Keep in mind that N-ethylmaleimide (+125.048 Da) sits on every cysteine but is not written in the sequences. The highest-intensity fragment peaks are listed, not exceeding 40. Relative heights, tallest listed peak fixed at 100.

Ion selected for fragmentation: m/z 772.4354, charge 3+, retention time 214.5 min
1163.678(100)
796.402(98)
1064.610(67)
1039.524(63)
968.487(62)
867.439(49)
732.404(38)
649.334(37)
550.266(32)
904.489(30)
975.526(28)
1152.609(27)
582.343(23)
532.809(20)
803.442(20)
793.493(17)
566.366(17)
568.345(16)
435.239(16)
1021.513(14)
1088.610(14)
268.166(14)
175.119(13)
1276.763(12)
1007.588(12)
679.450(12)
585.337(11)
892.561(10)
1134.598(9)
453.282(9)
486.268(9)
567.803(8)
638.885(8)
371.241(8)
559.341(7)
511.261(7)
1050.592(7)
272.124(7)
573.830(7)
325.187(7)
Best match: KPNLILNVDGVIATAFVDM(+15.99)LR - 90%
Theoretical neutral mass: 2314.2719 Da | Explained intensity: 95% | Bond coverage: 16 of 20 | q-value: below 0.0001 | Observed mass: 2314.284 Da | Order not fixed by the main ion series: K1-L4, M19-L20
Fragment ions:
1163.678(100) b11
796.402(98) y6
1064.610(67) b10
1039.524(63) y9
968.487(62) y8
867.439(49) y7
732.404(38) y6-CH4SO
649.334(37) y5
550.266(32) y4
904.489(30) y8-CH4SO
975.526(28) y9-CH4SO
1152.609(27) y10
582.343(23) b11 2+
532.809(20) b10 2+
803.442(20) y7-CH4SO
793.493(17) b7
566.366(17) b5
568.345(16) n/a
435.239(16) y3
1021.513(14) y9-H2O
1088.610(14) y10-CH4SO
268.166(14) n/a
175.119(13) y1
1276.763(12) b12
1007.588(12) b9
679.450(12) b6
585.337(11) y5-CH4SO
892.561(10) b8
1134.598(9) y10-H2O
453.282(9) b4
486.268(9) y4-CH4SO
567.803(8) y10-H2O 2+
638.885(8) b12 2+
371.241(8) y3-CH4SO
559.341(7) n/a
511.261(7) y9-H2O 2+
1050.592(7) n/a
272.124(7) int VDG
573.830(7) b11-NH3 2+
325.187(7) int PNL

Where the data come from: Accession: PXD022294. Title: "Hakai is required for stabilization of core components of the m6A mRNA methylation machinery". Sample origin: Drosophila melanogaster. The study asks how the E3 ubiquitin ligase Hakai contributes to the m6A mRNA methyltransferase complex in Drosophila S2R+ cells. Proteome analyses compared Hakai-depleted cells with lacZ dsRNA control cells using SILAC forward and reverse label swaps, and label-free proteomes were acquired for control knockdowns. Conditions of this sample: strain: S2R+; material: cells; genotype: control knockdown (lacZ dsRNA). Cleavage enzyme: trypsin. Tandem mass spectra were obtained on Q Exactive Plus by means of HCD fragmentation.